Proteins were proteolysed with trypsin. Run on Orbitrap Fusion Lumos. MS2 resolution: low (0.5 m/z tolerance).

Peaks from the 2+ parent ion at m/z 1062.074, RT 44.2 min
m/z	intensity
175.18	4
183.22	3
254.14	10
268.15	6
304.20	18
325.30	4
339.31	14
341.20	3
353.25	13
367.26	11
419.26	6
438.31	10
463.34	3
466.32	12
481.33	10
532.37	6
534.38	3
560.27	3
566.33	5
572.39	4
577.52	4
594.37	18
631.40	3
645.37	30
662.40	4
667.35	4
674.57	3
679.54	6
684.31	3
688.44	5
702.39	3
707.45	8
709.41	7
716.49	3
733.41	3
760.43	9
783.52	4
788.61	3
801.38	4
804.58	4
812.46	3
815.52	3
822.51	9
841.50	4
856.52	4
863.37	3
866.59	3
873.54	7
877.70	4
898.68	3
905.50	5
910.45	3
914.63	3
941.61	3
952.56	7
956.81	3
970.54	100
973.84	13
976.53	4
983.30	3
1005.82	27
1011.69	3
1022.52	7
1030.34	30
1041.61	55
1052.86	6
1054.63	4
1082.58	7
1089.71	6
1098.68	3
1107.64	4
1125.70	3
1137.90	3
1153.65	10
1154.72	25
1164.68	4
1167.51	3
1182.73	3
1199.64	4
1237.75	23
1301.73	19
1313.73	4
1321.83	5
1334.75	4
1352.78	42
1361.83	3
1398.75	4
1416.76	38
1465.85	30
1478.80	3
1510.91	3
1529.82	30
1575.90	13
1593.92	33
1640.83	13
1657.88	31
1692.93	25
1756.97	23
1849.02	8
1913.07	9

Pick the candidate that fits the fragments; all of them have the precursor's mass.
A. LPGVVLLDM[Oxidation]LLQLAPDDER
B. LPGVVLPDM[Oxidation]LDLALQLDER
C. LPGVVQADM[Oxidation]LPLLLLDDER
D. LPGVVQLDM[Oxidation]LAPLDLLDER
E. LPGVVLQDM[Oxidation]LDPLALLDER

Answer D: LPGVVQLDM[Oxidation]LAPLDLLDER. Per candidate, the matched b and y ions number 16 for A, 12 for B, 17 for C, 28 for D and 23 for E.

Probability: 99%
Ion assignments:
175.18,y(1) +R
304.20,y(2) +E
419.26,y(3) +D
532.37,y(4) +L
645.37,y(5) +L
760.43,y(6) +D
873.54,y(7) +L
970.54,y(8) +P
1041.61,y(9) +A
1154.72,y(10) +L
1301.73,y(11) +M[Oxidation]
1416.76,y(12) +D
1529.82,y(13) +L
1657.88,y(14) +Q
1756.97,y(15) +V
1913.07,y(17) +GV
1005.82,y(18)++ +P
268.15,b(3) +LPG
367.26,b(4) +V
466.32,b(5) +V
594.37,b(6) +Q
707.45,b(7) +L
822.51,b(8) +D
1082.58,b(10) +M[Oxidation]L
1153.65,b(11) +A
1478.80,b(14) +PLD
856.52,y(7)-NH3
1398.75,y(12)-H2O
1640.83,y(14)-NH3
804.58,b(8)-H2O
183.22,a(2)
339.31,a(4)
438.31,a(5)
566.33,a(6)
679.54,a(7)
941.61,a(9)
1054.63,a(10)
1125.70,a(11)